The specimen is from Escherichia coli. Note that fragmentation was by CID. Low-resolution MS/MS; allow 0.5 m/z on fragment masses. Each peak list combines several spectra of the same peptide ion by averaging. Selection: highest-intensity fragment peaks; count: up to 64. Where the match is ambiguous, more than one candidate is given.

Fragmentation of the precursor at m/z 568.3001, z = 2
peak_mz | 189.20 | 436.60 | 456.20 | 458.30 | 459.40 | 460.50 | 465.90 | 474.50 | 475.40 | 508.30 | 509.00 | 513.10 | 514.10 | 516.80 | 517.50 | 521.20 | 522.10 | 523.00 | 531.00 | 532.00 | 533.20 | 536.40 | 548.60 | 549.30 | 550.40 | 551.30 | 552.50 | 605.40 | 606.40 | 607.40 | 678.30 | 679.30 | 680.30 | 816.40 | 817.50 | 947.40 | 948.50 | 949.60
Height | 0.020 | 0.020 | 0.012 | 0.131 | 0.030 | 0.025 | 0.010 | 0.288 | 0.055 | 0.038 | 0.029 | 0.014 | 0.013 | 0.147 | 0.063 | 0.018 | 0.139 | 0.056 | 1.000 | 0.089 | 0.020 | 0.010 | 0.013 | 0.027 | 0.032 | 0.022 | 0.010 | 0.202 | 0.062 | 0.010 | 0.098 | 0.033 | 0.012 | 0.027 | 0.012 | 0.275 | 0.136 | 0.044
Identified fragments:
678.30: y6
458.30: b4
605.40: b5
816.40: b7
947.40: b8
474.50: b8++
531.00: y5 or b9++
459.40: b4 isotope
606.40: b5 isotope
679.30: y6 isotope
817.50: b7 isotope
948.50: b8 isotope
Call: RSTIFPNMIG, probability 90%
PTMs: none
Intensity explained: 71%
Bond coverage: 4 of 9
Species: Escherichia coli